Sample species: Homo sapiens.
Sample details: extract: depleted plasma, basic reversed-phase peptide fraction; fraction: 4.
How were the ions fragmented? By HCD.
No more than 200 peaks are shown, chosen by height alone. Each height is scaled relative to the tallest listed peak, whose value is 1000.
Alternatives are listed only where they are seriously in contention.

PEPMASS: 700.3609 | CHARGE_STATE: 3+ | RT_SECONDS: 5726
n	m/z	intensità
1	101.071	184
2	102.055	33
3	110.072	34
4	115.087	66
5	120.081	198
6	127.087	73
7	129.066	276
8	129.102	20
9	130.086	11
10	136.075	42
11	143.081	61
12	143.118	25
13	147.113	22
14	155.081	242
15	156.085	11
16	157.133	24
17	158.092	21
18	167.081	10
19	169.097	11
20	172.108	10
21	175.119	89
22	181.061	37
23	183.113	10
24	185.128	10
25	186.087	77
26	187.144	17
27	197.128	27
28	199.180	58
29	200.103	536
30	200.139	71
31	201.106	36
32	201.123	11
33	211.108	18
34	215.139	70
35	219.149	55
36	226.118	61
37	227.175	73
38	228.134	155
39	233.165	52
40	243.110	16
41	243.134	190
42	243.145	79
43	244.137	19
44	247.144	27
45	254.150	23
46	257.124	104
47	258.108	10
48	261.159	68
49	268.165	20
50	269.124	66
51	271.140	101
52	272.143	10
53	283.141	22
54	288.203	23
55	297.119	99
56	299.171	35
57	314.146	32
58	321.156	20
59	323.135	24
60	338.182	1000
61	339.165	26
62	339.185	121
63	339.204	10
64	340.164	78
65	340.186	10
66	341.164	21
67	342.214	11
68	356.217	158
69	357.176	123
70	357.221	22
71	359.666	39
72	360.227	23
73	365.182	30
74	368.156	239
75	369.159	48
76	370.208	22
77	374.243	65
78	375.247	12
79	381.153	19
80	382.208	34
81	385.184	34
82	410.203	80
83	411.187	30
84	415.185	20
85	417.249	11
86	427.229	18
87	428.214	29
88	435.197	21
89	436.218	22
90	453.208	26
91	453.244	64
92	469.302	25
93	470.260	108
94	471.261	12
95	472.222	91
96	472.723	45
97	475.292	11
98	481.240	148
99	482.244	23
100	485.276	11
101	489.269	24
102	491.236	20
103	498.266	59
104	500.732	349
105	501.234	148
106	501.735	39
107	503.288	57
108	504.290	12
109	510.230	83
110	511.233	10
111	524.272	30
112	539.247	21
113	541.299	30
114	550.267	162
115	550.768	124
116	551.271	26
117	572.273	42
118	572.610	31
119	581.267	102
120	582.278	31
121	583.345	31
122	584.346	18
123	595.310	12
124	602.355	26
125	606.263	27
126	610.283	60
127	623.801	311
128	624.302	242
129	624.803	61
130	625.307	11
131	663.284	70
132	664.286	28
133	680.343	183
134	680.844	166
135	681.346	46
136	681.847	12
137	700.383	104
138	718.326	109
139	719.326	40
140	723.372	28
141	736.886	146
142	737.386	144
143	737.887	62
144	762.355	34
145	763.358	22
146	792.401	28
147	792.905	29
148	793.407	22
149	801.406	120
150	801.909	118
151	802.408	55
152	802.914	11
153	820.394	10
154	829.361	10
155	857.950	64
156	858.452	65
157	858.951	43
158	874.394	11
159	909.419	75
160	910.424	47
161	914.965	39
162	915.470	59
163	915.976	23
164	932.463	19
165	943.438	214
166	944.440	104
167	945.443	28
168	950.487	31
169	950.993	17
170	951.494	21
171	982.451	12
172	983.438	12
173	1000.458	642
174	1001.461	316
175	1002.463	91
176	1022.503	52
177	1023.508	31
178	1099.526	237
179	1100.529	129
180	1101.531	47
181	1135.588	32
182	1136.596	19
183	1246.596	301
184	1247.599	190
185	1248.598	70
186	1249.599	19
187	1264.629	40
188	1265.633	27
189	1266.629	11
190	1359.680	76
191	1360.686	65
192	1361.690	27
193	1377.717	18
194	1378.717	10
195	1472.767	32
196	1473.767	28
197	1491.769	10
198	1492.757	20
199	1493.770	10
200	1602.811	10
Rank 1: GAAANLELIFVGPQHAGN(deam)YR
Confidence: very high
Modifications: deamidation on N18; Molecular formula: C94H143N27O28; Calculated monoisotopic mass: 2098.0596 Da; Precursor mass error: +0.6 ppm; Explained intensity: 86%; Protein: Alpha-1B-glycoprotein (A1BG, P04217); Residues: 450-469; Species: Homo sapiens; Observed mass: 2098.061 Da; Stretches of unproven order: G1-A2, P13-Q14
Fragment matches:
101.071 a2
102.055 imm E
110.072 imm H
115.087 AA-CO internal
120.081 imm F
127.087 GP-CO internal
129.066 b2
136.075 imm Y
143.081 AA internal
155.081 GP internal
156.085 GP internal M+1
158.092 y1-NH3
172.108 a3
175.119 y1
186.087 AN internal
199.180 LI-CO internal
200.103 b3
200.139 NL-CO internal
201.106 b3 M+1
215.139 LE-CO internal
219.149 FV-CO internal
226.118 PQ internal
227.175 LI internal
228.134 NL internal
233.165 IF-CO internal
243.134 LE internal
243.145 a4
244.137 LE internal M+1
247.144 FV internal
254.150 VGP internal
257.124 AAN internal
261.159 IF internal
271.140 b4
272.143 b4 M+1
283.141 GPQ internal
299.171 ANL internal
321.156 y2-NH3
338.182 y2
339.165 NLE-H2O internal
339.185 y2 M+1
340.186 y2 M+2
356.217 LEL internal
357.176 NLE internal
357.221 LEL internal M+1
359.666 y6++
360.227 IFV internal
368.156 b5-NH3
369.159 b5-NH3 M+1
370.208 AANL internal
374.243 LIF internal
375.247 LIF internal M+1
381.153 HAGN(deam) internal
382.208 VGPQ internal
385.184 b5
415.185 y7-NH3++
417.249 IFVG internal
428.214 ANLE internal
435.197 y3-H2O
453.208 y3
469.302 LELI internal
470.260 NLEL internal
471.261 NLEL internal M+1
472.222 y8++
472.723 y8++ M+1
481.240 b6-NH3
482.244 b6-NH3 M+1
491.236 PQHAG internal
498.266 b6
500.732 y9++
501.234 y9++ M+1
501.735 y9++ M+2
503.288 ELIF internal
504.290 ELIF internal M+1
510.230 y4
511.233 y4 M+1
550.267 y10++
550.768 y10++ M+1
551.271 y10++ M+2
581.267 y5
606.263 PQHAGN(deam) internal
610.283 b7-NH3
623.801 y11++
624.302 y11++ M+1
624.803 y11++ M+2
625.307 y11++ M+3
680.343 y12++
680.844 y12++ M+1
681.346 y12++ M+2
681.847 y12++ M+3
718.326 y6
719.326 y6 M+1
723.372 b8-NH3
736.886 y13++
737.386 y13++ M+1
737.887 y13++ M+2
792.401 y14-H2O++
792.905 y14-H2O++ M+1
793.407 y14-H2O++ M+2
801.406 y14++
801.909 y14++ M+1
802.408 y14++ M+2
802.914 y14++ M+3
829.361 y7-NH3
857.950 y15++
858.452 y15++ M+1
858.951 y15++ M+2
914.965 y16++
915.470 y16++ M+1
915.976 y16++ M+2
943.438 y8
944.440 y8 M+1
945.443 y8 M+2
950.487 y17++
950.993 y17++ M+1
951.494 y17++ M+2
983.438 y9-NH3
1000.458 y9
1001.461 y9 M+1
1002.463 y9 M+2
1099.526 y10
1100.529 y10 M+1
1101.531 y10 M+2
1246.596 y11
1247.599 y11 M+1
1248.598 y11 M+2
1249.599 y11 M+3
1359.680 y12
1360.686 y12 M+1
1361.690 y12 M+2
1472.767 y13
1473.767 y13 M+1